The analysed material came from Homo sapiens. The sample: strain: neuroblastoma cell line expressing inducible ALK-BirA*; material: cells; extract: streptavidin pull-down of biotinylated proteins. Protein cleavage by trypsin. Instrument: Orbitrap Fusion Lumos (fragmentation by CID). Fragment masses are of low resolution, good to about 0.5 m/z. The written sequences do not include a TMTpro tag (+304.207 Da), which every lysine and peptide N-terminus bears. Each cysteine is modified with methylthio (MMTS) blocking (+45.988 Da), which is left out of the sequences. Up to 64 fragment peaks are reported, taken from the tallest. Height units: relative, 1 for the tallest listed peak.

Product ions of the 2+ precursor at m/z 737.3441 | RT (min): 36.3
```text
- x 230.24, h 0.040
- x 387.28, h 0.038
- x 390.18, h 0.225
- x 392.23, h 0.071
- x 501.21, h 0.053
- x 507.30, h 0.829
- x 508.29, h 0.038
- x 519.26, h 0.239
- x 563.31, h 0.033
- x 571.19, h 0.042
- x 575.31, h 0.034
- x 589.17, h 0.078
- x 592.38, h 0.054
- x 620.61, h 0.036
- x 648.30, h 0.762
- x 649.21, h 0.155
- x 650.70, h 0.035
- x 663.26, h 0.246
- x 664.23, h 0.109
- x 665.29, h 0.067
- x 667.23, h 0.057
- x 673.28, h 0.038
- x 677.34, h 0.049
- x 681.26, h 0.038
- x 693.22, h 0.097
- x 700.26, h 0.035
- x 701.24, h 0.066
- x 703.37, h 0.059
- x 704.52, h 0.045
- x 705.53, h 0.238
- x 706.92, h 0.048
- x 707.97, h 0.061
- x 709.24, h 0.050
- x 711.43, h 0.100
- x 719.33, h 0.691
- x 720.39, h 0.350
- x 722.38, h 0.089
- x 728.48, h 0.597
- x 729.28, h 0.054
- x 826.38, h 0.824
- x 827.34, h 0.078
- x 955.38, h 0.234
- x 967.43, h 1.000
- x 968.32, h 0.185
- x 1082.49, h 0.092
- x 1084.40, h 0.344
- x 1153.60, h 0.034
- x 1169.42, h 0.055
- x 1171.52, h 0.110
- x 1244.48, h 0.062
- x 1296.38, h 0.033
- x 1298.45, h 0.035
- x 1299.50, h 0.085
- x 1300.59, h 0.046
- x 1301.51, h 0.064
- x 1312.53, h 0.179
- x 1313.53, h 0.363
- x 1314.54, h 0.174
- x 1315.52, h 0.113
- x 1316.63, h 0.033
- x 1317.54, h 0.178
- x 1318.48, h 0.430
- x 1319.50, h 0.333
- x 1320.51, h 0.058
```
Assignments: 390.18: y3 +SQR; 519.26: y4 +E; 648.30: y5 +E; 967.43: y8 +GFD; 1082.49: y9 +D; 392.23: b1 +S; 507.30: b2 +D; 711.43: b4 +GF; 826.38: b5 +D; 955.38: b6 +E; 1084.40: b7 +E; 1171.52: b8 +S; 1299.50: b9 +Q; 501.21: y4-18; 693.22: b4-18; 1153.60: b8-18; 728.48: precursor-18^2; 508.29: b2 iso1; 649.21: y5 iso1; 827.34: b5 iso1; 968.32: y8 iso1; 1300.59: b9 iso1
Assignment: SDGFDEESQR (99%)
Mods: only the fixed ones
Calculated monoisotopic mass: 1472.6704 Da
Precursor error: +2.2 ppm
Cleavages seen: 8 of 9
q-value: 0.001
Protein's organism: Homo sapiens
Observed mass: 1472.674 Da